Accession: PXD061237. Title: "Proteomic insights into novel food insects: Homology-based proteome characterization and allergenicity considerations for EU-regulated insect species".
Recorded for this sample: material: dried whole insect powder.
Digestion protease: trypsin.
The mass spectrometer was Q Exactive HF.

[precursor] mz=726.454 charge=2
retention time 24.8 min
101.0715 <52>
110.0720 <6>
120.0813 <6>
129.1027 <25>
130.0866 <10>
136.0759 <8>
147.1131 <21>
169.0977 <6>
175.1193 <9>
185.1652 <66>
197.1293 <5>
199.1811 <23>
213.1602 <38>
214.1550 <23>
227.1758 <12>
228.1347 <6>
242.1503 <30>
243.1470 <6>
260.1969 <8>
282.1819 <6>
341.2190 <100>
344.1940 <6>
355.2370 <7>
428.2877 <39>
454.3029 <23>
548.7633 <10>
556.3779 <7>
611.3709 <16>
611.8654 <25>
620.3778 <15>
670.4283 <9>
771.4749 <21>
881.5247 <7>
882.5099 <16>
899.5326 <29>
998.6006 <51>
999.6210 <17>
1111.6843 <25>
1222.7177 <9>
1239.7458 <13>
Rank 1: VIQIVQTNKPALK
Confidence: firm
Modified residues: none | Elemental formula: C66H118N18O18 | Theoretical neutral mass: 1450.8871 Da | Matched intensity: 88% | Bonds covered: 10 of 12 | Measured neutral mass: 1450.893 Da | Order taken from the database: V1-I2, P10-A11
Fragment assignments: 101.07 [Q immonium] | 129.10 [y1-H2O+] | 130.09 [y1-NH3+] | 147.11 [y1+] | 169.10 [PA internal] | 185.17 [a2+] | 213.16 [b2+] | 214.16 [IQ-CO internal] | 228.13 [VQ internal] | 242.15 [IQ internal] | 243.15 [NK internal] | 260.20 [y2+] | 282.18 [PAL internal] | 341.22 [b3+] | 344.19 [TNK internal] | 355.24 [IQI internal] | 428.29 [y4+] | 454.30 [b4+] | 556.38 [y5+] | 611.37 [y11-H2O++] | 611.87 [y11-NH3++] | 620.38 [y11++] | 670.43 [y6+] | 771.47 [y7+] | 881.52 [y8-H2O+] | 882.51 [y8-NH3+] | 899.53 [y8+] | 998.60 [y9+] | 1111.68 [y10+] | 1222.72 [y11-NH3+] | 1239.75 [y11+]